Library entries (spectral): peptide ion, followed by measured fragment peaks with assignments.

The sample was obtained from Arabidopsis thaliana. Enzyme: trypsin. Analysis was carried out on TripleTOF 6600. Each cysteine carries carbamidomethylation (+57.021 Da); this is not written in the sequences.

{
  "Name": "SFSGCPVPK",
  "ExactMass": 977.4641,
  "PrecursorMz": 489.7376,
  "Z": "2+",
  "productMz": [120.081, 169.137, 207.111, 235.109, 244.164, 257.200, 293.215, 305.091, 322.139, 323.178, 402.140, 440.277, 440.307, 469.240, 501.190, 501.216, 521.181, 539.188, 600.304, 600.322, 657.329, 717.282, 726.353, 727.357, 744.367, 746.395, 754.358, 873.419, 891.468, 960.443, 960.483, 979.414, 979.480, 979.583, 1235.431, 1315.621, 1433.611, 1781.861, 1887.407, 1892.948, 1922.604, 2046.389, 2072.489],
  "height": [54, 13, 559, 122, 155, 14, 20, 17, 14, 11, 10, 41, 14, 10, 10, 29, 12, 10, 11, 17, 106, 15, 12, 13, 1000, 11, 10, 12, 18, 15, 13, 11, 20, 24, 12, 14, 19, 21, 11, 11, 18, 11, 14],
  "annotation": ["imm F", "", "a2+", "b2+", "y2+", "", "", "internal SGC", "b3+", "", "internal SGCP", "y4+", "", "", "", "", "b5-H2O+", "b5+", "", "y5+", "y6+", "", "y7-H2O+", "", "y7+", "", "", "y8-H2O+", "", "", "", "", "", "", "", "", "", "", "", "", "", "", ""]
}
Confidence: confident